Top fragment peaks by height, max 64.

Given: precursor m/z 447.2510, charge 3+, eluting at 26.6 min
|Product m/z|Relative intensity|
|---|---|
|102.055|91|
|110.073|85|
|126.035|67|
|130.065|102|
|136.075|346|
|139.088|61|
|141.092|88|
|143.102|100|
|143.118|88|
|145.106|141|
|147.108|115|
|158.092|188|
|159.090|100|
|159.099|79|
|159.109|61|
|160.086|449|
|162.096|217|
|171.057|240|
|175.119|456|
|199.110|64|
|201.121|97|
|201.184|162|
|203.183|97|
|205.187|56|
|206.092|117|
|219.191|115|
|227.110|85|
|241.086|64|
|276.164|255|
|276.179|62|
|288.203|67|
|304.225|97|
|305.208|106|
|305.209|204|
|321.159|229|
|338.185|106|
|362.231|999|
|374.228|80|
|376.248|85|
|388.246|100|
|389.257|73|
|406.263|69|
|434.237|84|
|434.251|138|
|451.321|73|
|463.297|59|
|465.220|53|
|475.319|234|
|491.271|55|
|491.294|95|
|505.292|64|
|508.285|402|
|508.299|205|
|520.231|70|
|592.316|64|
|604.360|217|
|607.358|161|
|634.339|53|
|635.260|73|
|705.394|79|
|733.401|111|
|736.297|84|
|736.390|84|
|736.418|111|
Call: [iTRAQ8plex]-GIEEVGIYR
Reliability: 99%
Alternatives: n/a
Monoisotopic mass: 1338.7450 Da
Matched intensity: 42%
Bond coverage: 7 of 8
From protein: Active breakpoint cluster region-related protein (Abr, Q5SSL4)
Species: Mus musculus
Observed mass: 1338.731 Da
Stretches of unproven order: G6-I7
Peak identities:
175.119: y1
338.185: y2
508.285: y4
607.358: y5
736.390: y6
362.231: b1
475.319: b2
604.360: b3
733.401: b4
158.092: y1-NH3
321.159: y2-NH3
434.237: y3-NH3
491.271: y4-NH3
102.055: E immonium
136.075: Y immonium

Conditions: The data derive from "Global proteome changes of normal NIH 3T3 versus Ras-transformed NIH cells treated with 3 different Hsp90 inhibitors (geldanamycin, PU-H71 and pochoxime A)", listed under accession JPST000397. The sample analysed here came from Mus musculus. The peptides result from digestion with trypsin. The measurements were made on TripleTOF 5600.